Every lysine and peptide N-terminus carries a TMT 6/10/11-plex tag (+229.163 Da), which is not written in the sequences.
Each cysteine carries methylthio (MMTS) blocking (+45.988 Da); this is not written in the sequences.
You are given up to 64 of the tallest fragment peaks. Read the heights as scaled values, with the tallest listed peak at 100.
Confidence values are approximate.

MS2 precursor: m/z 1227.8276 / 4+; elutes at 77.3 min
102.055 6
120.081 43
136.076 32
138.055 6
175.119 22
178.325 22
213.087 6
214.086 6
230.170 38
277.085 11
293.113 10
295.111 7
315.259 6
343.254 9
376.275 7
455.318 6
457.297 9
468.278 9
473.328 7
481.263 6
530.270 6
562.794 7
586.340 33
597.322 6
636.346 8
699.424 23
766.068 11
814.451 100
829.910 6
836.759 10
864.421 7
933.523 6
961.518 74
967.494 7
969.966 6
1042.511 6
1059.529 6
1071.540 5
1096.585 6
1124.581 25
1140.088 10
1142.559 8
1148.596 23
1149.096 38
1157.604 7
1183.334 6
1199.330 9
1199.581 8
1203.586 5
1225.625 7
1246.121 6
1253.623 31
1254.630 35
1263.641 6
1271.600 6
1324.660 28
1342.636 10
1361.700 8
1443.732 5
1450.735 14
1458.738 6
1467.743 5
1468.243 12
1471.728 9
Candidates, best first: {"LNEIDFYEAFMEEPMTIPDKPNS(ph)EEEIVSFVEEHRR": "probable"}
PTMs: phosphorylation on S23 | Calculated mass: 4907.3117 Da | Intensity explained: 75% | Backbone bonds with an ion: 16 of 35 | Organism: Mus musculus | Observed mass: 4907.281 Da
Peak assignments: {"175.119": "y1+", "468.278": "y3+", "597.322": "y4+", "1059.529": "y8+", "530.270": "y8++", "636.346": "y10++", "829.910": "y13++", "343.254": "b1+", "457.297": "b2+", "586.340": "b3+", "699.424": "b4+", "814.451": "b5+", "961.518": "b6+", "1124.581": "b7+", "1253.623": "b8+", "1324.660": "b9+", "1471.728": "b10+", "1042.511": "y8-NH3+", "864.421": "y14-H3PO4++", "969.966": "y16-H3PO4++", "1148.596": "y17-H3PO4++", "1254.630": "y19-H3PO4++", "1361.700": "y21-H3PO4++", "315.259": "a1+", "933.523": "a6+", "1096.585": "a7+", "1225.625": "a8+", "1443.732": "a10+", "213.087": "internal PD", "293.113": "internal YE", "455.318": "internal KP", "102.055": "imm(E)", "120.081": "imm(F)", "136.076": "imm(Y)", "230.170": "whole tag", "1149.096": "y17-H3PO4++ iso1"}

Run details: The sample was obtained from Mus musculus. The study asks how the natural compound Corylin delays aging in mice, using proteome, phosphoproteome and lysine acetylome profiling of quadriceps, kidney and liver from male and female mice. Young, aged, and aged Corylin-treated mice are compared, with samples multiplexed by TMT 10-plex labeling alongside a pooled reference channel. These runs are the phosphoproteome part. Sample details: strain: C57BL/6J; material: quadriceps muscle; extract: TiO2 phosphopeptide enrichment (acetyl-lysine flow-through); sex: female; mixed groups: young, aged, aged + Corylin, pooled reference. Cleaved with trypsin. Instrument for these spectra: Orbitrap Fusion Lumos.